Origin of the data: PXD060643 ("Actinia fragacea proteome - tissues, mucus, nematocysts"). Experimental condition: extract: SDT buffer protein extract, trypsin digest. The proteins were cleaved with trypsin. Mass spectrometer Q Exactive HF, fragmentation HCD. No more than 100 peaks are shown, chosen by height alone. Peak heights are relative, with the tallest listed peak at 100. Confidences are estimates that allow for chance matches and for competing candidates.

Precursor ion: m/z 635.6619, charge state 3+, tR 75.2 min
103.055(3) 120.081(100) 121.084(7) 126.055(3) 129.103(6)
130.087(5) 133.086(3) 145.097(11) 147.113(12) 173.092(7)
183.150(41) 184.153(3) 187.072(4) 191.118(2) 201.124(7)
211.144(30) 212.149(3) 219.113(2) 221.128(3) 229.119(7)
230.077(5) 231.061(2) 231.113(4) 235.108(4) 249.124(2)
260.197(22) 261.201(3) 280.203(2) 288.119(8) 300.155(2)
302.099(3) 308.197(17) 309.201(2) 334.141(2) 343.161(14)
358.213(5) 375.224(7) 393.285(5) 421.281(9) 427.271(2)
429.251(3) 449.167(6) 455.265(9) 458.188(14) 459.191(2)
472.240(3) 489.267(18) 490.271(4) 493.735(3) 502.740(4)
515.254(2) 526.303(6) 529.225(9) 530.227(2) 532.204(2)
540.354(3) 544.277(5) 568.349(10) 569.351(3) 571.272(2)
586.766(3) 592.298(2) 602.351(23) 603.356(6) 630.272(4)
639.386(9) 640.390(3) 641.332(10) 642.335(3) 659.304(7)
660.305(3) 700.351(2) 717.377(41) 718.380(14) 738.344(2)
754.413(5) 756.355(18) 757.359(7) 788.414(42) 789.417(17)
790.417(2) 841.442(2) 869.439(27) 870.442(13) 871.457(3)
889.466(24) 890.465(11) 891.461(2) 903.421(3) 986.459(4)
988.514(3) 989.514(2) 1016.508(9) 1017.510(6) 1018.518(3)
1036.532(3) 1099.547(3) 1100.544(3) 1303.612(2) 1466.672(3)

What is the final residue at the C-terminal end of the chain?
Lysine, K.

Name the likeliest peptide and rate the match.
1. LPPIFADDFTADINDIK [firm]

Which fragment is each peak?
147.11 y1, 260.20 y2, 375.22 y3, 489.27 y4, 602.35 y5, 717.38 y6, 788.41 y7, 889.47 y8, 1036.53 y9, 211.14 b2, 308.20 b3, 421.28 b4, 568.35 b5, 639.39 b6, 754.41 b7, 869.44 b8, 1016.51 b9, 1303.61 b12, 129.10 y1-H2O, 130.09 y1-NH3, 472.24 y4-NH3, 700.35 y6-NH3, 871.46 y8-H2O, 1466.67 y13-H2O, 1099.55 b10-H2O, 183.15 a2, 280.20 a3, 393.29 a4, 540.35 a5, 841.44 a8, 988.51 a9, 145.10 internal TA-CO, 173.09 internal TA, 187.07 internal AD, 191.12 internal FA-CO, 201.12 internal DI-CO, 219.11 internal FA, 221.13 internal FT-CO, 229.12 internal DI, 230.08 internal ND, 231.06 internal DD, 231.11 internal FT-H2O, 249.12 internal FT, 288.12 internal TAD, 300.16 internal ADI, 302.10 internal ADD, 334.14 internal FAD, 343.16 internal DIN, 358.21 internal PIF, 429.25 internal PIFA, 449.17 internal FADD, 455.27 internal PPIF, 458.19 internal DIND, 526.30 internal PPIFA, 544.28 internal PIFAD, 641.33 internal PPIFAD, 659.30 internal PIFADD, 120.08 immonium F, 121.08 immonium F+i, 184.15 a2+i, 212.15 b2+i, 261.20 y2+i, 309.20 b3+i, 459.19 internal DIND+i, 490.27 y4+i, 569.35 b5+i, 603.36 y5+i, 640.39 b6+i, 642.34 internal PPIFAD+i, 660.31 internal PIFADD+i, 718.38 y6+i, 789.42 y7+i, 790.42 y7+2i, 870.44 b8+i, 890.47 y8+i, 891.46 y8+2i, 989.51 a9+i, 1017.51 b9+i, 1018.52 b9+2i, 1100.54 b10-H2O+i

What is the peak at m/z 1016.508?
The ion observed at m/z 1016.508 is b9. It represents the first 9 residues (LPPIFADDF), charge 1+.